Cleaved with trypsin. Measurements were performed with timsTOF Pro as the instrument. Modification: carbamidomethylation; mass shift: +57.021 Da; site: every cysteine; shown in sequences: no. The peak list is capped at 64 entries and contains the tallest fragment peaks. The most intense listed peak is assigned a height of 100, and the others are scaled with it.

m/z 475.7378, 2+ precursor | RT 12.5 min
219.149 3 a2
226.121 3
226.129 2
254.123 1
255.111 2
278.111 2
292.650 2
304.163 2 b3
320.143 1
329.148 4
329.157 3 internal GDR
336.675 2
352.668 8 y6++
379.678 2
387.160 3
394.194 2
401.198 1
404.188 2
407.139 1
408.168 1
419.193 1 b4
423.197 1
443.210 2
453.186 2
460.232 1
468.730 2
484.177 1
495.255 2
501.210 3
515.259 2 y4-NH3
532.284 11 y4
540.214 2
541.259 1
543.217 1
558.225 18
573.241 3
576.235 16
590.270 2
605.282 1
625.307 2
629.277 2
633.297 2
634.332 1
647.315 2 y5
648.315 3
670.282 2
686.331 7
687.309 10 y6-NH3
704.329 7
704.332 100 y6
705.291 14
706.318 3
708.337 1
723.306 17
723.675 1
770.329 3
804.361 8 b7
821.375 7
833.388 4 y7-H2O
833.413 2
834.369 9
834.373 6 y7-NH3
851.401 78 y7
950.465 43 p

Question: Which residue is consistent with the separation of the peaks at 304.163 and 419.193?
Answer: The gap comes to 115.030. The residue that fits is aspartate (D), residue mass 115.027.

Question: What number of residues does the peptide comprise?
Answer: 8 residues.

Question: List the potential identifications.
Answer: VFGDRNDK
Certainty: 0.99
Runners-up: none

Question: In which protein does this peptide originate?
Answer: OAR protein (CCNA_00974, A0A0H3C6X0), residues 604 to 611.

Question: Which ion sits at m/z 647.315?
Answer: The ion at m/z 647.315 is y5, corresponding to the last 5 residues (DRNDK), charge 1+.

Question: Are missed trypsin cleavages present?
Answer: Missed cleavages: 1; C-terminal to R5.

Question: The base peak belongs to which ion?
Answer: m/z 704.332 is due to y6, that is, the last 6 residues (GDRNDK), charge 1+.